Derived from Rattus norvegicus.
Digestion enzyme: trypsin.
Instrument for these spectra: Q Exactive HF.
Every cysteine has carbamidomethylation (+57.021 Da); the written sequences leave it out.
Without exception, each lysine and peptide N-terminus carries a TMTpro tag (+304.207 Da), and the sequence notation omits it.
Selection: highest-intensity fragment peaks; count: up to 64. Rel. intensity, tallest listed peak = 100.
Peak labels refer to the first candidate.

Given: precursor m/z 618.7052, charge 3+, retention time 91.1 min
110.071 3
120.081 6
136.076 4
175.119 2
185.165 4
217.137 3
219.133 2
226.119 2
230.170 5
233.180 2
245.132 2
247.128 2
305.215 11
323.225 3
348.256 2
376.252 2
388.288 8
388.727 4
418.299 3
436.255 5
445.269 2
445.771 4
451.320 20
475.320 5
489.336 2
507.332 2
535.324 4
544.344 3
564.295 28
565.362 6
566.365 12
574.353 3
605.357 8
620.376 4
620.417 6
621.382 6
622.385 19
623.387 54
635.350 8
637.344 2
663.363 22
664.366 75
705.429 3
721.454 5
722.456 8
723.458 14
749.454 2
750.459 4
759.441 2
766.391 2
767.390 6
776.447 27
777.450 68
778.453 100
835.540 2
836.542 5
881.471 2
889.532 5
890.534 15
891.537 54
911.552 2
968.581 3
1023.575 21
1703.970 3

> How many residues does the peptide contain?
The peptide has 12 residues.

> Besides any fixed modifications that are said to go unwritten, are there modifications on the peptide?
No, nothing to report.

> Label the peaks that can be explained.
305.22  tag ion
451.32  y1
564.30  b3
565.36  y2
605.36  y3-17
622.39  y3
663.36  b4
721.45  y4
776.45  b5
889.53  b6

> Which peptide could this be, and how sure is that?
GSDVIIMLVGNK [high]